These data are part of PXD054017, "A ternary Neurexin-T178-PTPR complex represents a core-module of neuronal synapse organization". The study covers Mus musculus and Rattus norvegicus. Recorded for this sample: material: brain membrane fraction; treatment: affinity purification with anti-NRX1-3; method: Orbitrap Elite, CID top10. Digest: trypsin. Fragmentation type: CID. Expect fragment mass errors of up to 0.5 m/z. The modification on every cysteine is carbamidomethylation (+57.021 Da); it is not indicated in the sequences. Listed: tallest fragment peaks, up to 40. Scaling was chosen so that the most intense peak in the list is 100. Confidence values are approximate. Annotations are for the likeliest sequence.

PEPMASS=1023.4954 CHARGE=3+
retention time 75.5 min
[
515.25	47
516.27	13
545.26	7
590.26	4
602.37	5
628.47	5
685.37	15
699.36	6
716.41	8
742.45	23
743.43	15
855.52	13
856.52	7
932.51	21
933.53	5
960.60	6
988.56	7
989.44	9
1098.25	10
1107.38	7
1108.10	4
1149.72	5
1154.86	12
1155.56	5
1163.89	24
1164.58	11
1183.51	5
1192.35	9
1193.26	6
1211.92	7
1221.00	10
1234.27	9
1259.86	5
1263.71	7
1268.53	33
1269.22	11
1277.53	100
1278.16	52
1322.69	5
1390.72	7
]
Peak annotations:
515.25 → y4
516.27 → y4 iso1
628.47 → y5
685.37 → y6
742.45 → y7
855.52 → y8
856.52 → y8 iso1
1098.25 → b20-H2O(2+)
1149.72 → y10
1163.89 → b21(2+)
1192.35 → b22(2+)
1221.00 → b23(2+)
1268.53 → b24-H2O(2+) or b24-NH3(2+)
1277.53 → b24(2+)
Likeliest peptide: RTPFTASGESEILDLEGDMYLGGLPENR at M+1
Conf.: long shot
Other contenders: R(+0.98)TPFTASGESEILDLEGDMYLGGLPENR - long shot
Measured neutral mass: 3067.464 Da (M+1 peak)